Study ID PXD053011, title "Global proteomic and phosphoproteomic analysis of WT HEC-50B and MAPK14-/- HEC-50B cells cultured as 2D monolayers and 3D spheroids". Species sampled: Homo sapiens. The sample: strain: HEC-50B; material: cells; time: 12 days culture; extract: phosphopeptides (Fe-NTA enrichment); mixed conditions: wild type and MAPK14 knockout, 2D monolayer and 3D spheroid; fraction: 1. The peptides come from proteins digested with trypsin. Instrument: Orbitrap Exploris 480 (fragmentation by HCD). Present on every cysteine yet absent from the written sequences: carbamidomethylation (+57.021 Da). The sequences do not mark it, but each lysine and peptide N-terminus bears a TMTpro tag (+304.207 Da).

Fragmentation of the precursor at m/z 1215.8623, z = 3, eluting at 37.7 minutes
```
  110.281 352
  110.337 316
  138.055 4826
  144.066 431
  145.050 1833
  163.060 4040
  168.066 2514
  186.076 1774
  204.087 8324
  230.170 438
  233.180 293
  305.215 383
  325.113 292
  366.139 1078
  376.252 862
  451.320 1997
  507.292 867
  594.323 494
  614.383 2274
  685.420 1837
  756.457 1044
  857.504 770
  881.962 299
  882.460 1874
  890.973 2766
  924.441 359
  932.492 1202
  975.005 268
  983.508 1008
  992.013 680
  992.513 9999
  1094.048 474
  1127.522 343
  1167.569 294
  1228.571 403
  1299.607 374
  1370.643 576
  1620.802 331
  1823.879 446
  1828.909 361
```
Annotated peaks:
y1 451.320
y2 614.383
y3 685.420
y4 756.457
y5 857.504
b1 376.252
b2 507.292
b3 594.323
b6 924.441
b9 1167.569
HexNAc fragment oxonium 138.055
HexNAc fragment oxonium 144.066
HexNAc-2H2O oxonium 168.066
HexNAc-H2O oxonium 186.076
HexNAc oxonium 204.087
HexHexNAc oxonium 366.139
Y0++ 890.973
Y1++ 992.513
Y2++ 1094.048
intact tag 305.215
Potential peptides:
1. AMSSN[+1864.6342]ETAAYK, probability 90%
Formula: C134[13C]14H243N17[15N]4O80S
Calculated mass: 3644.5664 Da
Error: -0.4 ppm
Matched intensity: 73%
Bond coverage: 8 of 10
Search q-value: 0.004
Precursor neutral mass: 3644.565 Da
Residues whose order the peaks leave open: S4-E6